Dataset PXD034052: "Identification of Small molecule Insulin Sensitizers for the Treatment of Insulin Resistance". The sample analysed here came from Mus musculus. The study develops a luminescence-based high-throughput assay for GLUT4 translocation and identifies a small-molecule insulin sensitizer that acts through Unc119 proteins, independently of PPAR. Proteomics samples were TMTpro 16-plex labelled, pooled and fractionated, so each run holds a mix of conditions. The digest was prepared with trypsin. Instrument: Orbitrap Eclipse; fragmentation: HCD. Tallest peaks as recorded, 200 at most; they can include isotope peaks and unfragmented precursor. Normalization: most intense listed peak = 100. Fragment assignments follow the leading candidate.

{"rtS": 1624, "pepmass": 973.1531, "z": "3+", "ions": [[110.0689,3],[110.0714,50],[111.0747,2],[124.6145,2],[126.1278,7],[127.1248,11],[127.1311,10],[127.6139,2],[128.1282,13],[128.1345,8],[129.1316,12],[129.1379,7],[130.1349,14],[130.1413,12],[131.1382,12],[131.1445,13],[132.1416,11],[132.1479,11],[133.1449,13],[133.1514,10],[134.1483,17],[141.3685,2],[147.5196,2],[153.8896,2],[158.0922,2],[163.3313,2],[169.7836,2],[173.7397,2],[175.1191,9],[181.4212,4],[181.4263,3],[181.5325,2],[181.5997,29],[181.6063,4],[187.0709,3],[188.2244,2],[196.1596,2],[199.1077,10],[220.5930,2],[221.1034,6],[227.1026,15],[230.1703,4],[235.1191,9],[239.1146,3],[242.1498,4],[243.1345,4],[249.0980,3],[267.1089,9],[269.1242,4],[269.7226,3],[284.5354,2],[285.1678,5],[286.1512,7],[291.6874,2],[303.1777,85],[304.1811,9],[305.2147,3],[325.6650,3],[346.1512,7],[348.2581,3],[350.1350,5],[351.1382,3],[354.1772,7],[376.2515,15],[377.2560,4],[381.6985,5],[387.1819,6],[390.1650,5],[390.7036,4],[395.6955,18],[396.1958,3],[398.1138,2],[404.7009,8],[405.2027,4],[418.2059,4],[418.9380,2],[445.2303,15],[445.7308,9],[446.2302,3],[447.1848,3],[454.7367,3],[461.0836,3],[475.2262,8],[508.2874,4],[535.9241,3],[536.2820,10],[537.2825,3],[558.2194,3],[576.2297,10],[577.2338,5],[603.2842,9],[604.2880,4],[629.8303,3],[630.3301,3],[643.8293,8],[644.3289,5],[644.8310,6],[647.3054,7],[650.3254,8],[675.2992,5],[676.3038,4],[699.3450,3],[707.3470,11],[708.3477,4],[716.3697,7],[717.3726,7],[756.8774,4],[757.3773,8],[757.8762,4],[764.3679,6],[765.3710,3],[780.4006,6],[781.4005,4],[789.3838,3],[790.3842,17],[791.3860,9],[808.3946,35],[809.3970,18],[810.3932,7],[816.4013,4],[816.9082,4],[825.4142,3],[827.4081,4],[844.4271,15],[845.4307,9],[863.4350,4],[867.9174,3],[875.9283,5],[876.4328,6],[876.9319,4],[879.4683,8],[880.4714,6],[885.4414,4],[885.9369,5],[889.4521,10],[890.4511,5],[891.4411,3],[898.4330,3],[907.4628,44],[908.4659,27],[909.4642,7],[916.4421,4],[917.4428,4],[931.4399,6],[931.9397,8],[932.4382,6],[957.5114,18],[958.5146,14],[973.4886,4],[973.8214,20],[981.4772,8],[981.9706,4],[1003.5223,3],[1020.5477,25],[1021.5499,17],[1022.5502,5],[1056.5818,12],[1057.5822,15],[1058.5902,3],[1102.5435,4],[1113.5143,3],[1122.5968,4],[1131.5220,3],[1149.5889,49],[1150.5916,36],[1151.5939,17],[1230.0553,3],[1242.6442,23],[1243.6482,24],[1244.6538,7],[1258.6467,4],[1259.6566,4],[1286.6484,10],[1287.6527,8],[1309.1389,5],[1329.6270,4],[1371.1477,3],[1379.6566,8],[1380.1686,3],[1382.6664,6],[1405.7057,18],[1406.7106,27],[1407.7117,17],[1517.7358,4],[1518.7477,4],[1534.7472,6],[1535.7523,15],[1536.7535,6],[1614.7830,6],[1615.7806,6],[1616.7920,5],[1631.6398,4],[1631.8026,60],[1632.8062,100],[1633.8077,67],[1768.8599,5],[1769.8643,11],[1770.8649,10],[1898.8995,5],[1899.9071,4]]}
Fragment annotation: 175.1191: y1 +R | 303.1777: y2 +Q | 418.2059: y3 +D | 475.2262: y4 +G | 603.2842: y5 +Q | 716.3697: y6 +L | 844.4271: y7 +Q | 957.5114: y8 +I | 1056.5818: y9 +V | 1242.6442: y11 +GE | 1405.7057: y12 +Y | 1534.7472: y13 +E | 1631.8026: y14 +P | 816.4013: y14(2+) | 1768.8599: y15 +H | 376.2515: b1 +[TMTpro]-A | 536.2820: b2 +C[Carbamidomethyl] | 650.3254: b3 +N | 707.3470: b4 +G | 808.3946: b5 +T | 907.4628: b6 +V | 1020.5477: b7 +I | 1149.5889: b8 +E | 1286.6484: b9 +H | 643.8293: b9(2+) | 756.8774: b11(2+) +PE | 931.4399: b14(2+) +YGE | 158.0922: y1-17 | 285.1678: y2-18 | 286.1512: y2-17 | 699.3450: y6-17 | 827.4081: y7-17 | 1517.7358: y13-17 | 1614.7830: y14-17 | 875.9283: y15-18(2+) | 790.3842: b5-18 | 889.4521: b6-18 | 1003.5223: b7-17 | 348.2581: a1 | 508.2874: a2 | 780.4006: a5 | 879.4683: a6 | 1258.6467: a9 | 187.0709: internal-GE | 199.1077: internal-PE-28 | 227.1026: internal-PE | 235.1191: internal-HP | 239.1146: internal-EH-28 | 242.1498: internal-IQ | 243.1345: internal-IE | 249.0980: internal-EH-18 | 267.1089: internal-EH | 350.1350: internal-EYG | 390.1650: internal-PEY | 447.1848: internal-PEYG | 576.2297: internal-PEYGE | 675.2992: internal-PEYGEV | 110.0714: Imm-H | 305.2147: intact tag | 126.1278: tag reporter | 127.1248: tag reporter | 127.1311: tag reporter | 128.1282: tag reporter | 128.1345: tag reporter | 129.1316: tag reporter | 129.1379: tag reporter | 130.1349: tag reporter | 130.1413: tag reporter | 131.1382: tag reporter | 131.1445: tag reporter | 132.1416: tag reporter | 132.1479: tag reporter | 133.1449: tag reporter | 133.1514: tag reporter | 134.1483: tag reporter | 111.0747: Imm-H 13C | 304.1811: y2 13C | 377.2560: b1 13C | 537.2825: b2 13C | 577.2338: internal-PEYGE 13C | 604.2880: y5 13C | 644.3289: b9(2+) 13C | 644.8310: b9(2+) 13C2 | 676.3038: internal-PEYGEV 13C | 708.3477: b4 13C | 781.4005: a5 13C | 791.3860: b5-18 13C | 809.3970: b5 13C | 810.3932: b5 13C2 | 816.9082: y14(2+) 13C | 845.4307: y7 13C | 876.4328: y15-18(2+) 13C | 876.9319: y15-18(2+) 13C2 | 880.4714: a6 13C | 890.4511: b6-18 13C | 908.4659: b6 13C | 909.4642: b6 13C2 | 931.9397: b14(2+) 13C | 932.4382: b14(2+) 13C2 | 958.5146: y8 13C | 1021.5499: b7 13C | 1022.5502: b7 13C2 | 1057.5822: y9 13C | 1058.5902: y9 13C2 | 1150.5916: b8 13C | 1151.5939: b8 13C2 | 1243.6482: y11 13C | 1244.6538: y11 13C2 | 1259.6566: a9 13C | 1287.6527: b9 13C | 1406.7106: y12 13C | 1407.7117: y12 13C2 | 1518.7477: y13-17 13C | 1615.7806: y14-17 13C | 1616.7920: y14-17 13C2 | 1632.8062: y14 13C | 1633.8077: y14 13C2 | 1769.8643: y15 13C | 1770.8649: y15 13C2
Best candidate: [TMTpro]-AC[Carbamidomethyl]NGTVIEHPEYGEVIQLQGDQR
Confidence: 99%
Chemical formula: C118[13C]7H198N34[15N]2O42S
Calculated mass: 2916.4361 Da
Precursor mass error: +0.5 ppm
Intensity explained: 79%
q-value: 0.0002
Residues the ladder does not order: G13-E14